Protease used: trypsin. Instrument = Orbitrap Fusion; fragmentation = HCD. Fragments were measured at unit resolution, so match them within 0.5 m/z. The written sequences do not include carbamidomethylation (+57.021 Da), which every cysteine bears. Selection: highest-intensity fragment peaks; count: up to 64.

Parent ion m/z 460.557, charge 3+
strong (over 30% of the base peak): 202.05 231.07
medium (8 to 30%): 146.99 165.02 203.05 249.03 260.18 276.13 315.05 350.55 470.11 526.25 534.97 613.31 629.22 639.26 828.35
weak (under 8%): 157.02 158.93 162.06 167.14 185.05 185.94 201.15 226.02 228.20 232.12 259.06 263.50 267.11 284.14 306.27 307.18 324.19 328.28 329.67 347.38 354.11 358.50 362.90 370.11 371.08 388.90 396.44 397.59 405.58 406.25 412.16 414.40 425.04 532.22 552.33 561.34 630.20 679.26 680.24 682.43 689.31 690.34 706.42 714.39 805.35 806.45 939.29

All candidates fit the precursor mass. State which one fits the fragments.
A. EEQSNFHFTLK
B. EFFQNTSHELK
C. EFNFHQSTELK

Answer: B

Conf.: 99%
Interpreted peaks: y1 at 146.99, a2 at 249.03, b2-H2O at 259.06, y2 at 260.18, y5^2+ at 307.18, y4 at 526.25, y5 at 613.31, y6 at 714.39, y7 at 828.35